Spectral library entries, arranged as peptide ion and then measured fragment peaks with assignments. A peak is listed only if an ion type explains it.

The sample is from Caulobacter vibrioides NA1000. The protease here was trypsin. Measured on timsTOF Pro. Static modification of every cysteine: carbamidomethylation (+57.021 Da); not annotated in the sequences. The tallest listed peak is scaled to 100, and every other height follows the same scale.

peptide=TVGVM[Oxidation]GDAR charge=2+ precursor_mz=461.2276
> 246.155:28.4 y2
> 258.148:5.5 b3
> 329.170:7.9 y7-CH4SO²⁺
> 344.153:4.6 y3-NH3
> 361.170:3.6 y7²⁺
> 403.202:2.2 internal-VGVM[Oxidation]
> 418.205:11.8 y4
> 452.219:2.2 precursor-H2O²⁺
> 565.239:34.0 y5
> 600.308:6.6 y6-CH4SO
> 657.333:100.0 y7-CH4SO
> 703.325:2.7 y7-H2O
> 721.330:79.1 y7
Conf.: confident, 99%

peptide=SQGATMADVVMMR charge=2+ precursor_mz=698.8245
> 256.089:12.8 b3-NH3
> 306.161:17.9 y2
> 536.265:60.1 y4
> 553.764:12.8 y10-H2O²⁺
> 635.340:17.7 y5
> 690.316:21.1 precursor-NH3²⁺
> 750.367:52.9 y6
> 821.397:100.0 y7
> 952.434:31.2 y8
> 1035.481:12.8 y9-H2O
> 1053.491:36.5 y9
> 1181.550:93.7 y11
Conf.: confident, 99%

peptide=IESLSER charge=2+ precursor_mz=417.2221
> 215.136:9.1 a2
> 243.132:1.7 b2
> 287.136:2.6 y2-NH3
> 304.161:4.0 y2
> 374.164:8.4 y3-NH3
> 391.195:18.6 y3
> 591.310:100.0 y5
> 702.341:22.4 y6-H2O
> 720.354:70.7 y6
Conf.: probable, 85%

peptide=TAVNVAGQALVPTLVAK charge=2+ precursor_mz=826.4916
> 218.151:4.7 y2
> 272.162:4.3 b3
> 285.156:4.7 internal-AVN
> 313.186:5.5 internal-VNV
> 317.222:8.2 y3
> 368.198:5.9 b4-H2O
> 386.204:34.2 b4
> 411.258:5.3 internal-LVPT
> 467.264:9.0 b5-H2O
> 468.243:11.5 b5-NH3
> 485.273:29.6 b5
> 538.297:4.1 b6-H2O
> 539.287:18.7 b6-NH3
> 556.310:22.8 b6
> 628.403:100.0 y6
> 690.915:4.8 y14²⁺
> 727.473:31.6 y7
> 741.392:18.1 b8
> 812.427:25.3 b9
> 840.556:26.3 y8
> 908.480:4.3 b10-NH3
> 911.595:23.3 y9
> 925.520:17.6 b10
> 1039.653:7.7 y10
> 1079.652:4.0 y11-NH3
> 1096.673:40.7 y11
> 1167.711:48.0 y12
> 1266.776:4.4 y13
> 1651.979:25.8 precursor
Conf.: confident, 99%